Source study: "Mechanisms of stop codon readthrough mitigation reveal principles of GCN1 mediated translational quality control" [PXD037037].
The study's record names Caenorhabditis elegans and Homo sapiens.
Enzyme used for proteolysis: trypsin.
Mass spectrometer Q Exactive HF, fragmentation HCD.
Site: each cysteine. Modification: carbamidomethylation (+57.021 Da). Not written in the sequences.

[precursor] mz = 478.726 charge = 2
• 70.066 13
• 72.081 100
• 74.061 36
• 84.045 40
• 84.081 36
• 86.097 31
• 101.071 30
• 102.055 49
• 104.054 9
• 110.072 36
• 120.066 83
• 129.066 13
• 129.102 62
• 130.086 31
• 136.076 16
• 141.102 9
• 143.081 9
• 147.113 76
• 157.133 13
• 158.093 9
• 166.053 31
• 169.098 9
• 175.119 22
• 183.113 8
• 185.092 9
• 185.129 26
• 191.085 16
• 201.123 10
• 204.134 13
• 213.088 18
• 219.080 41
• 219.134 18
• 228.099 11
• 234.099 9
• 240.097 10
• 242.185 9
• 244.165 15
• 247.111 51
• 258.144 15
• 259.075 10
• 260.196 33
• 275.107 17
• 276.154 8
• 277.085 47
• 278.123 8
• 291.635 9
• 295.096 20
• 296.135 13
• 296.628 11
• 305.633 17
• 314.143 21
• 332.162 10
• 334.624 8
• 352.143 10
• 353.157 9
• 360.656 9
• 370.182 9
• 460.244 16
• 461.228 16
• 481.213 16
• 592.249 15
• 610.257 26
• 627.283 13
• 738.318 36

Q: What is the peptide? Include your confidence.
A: {"GTHGQEQVT": "high"}

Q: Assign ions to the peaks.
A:
* 72.081 = imm. V
* 120.066 = y1
* 102.055 = y1-H2O
* 84.045 = imm. E-H2O
* 74.061 = imm. T
* 110.072 = imm. H
* 738.318 = b7
* 101.071 = imm. Q
* 610.257 = b6
* 219.134 = y2
* 305.633 = b6++
* 481.213 = b5
* 592.249 = b6-H2O
* 296.135 = b3
* 296.628 = b6-H2O++
* 201.123 = y2-H2O
* 360.656 = b7-H2O++
* 353.157 = b4
* 278.123 = b3-H2O

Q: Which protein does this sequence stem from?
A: Large ribosomal subunit protein eL24 (rpl-24, O01868, Caenorhabditis elegans), residues 62 to 70.

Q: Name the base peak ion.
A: The signal at m/z 72.081 is annotated imm. V: the immonium ion of valine.